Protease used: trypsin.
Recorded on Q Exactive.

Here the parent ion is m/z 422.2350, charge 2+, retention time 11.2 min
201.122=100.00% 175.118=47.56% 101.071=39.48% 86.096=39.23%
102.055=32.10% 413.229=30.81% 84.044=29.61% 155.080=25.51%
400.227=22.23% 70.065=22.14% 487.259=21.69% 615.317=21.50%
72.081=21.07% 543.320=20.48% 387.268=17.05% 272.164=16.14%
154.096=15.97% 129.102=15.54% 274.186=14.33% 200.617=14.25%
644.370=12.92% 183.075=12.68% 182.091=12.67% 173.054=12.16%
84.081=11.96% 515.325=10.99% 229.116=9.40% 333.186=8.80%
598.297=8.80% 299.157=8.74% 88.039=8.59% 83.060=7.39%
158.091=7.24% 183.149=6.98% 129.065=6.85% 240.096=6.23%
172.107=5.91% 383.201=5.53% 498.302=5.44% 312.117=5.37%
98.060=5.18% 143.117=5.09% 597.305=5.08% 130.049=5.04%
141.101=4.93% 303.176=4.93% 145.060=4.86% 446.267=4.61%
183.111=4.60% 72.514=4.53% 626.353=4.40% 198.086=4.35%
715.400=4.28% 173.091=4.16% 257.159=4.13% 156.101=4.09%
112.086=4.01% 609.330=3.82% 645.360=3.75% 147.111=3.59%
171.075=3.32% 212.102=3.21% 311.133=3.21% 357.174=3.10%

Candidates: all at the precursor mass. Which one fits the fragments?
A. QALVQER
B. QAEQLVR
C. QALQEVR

Option B. Matched b and y ions per candidate: 3 for A, 6 for B and 4 for C.

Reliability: 99%
Fragment ions: {"immonium V": 72.081, "immonium E-H2O": 84.044, "immonium L/I": 86.096, "a1": 101.071, "immonium E": 102.055, "immonium R-NH3": 112.086, "y1-NH3": 158.091, "a2": 172.107, "y1": 175.118, "b2-H2O": 182.091, "b2-NH3": 183.075, "y2-NH3": 257.159, "y2": 274.186, "b3-H2O": 311.133, "b3-NH3": 312.117, "y3": 387.268, "parent-H2O++": 413.229, "y4-NH3": 498.302, "y4": 515.325, "y5-H2O": 626.353, "y5": 644.370, "y6": 715.400}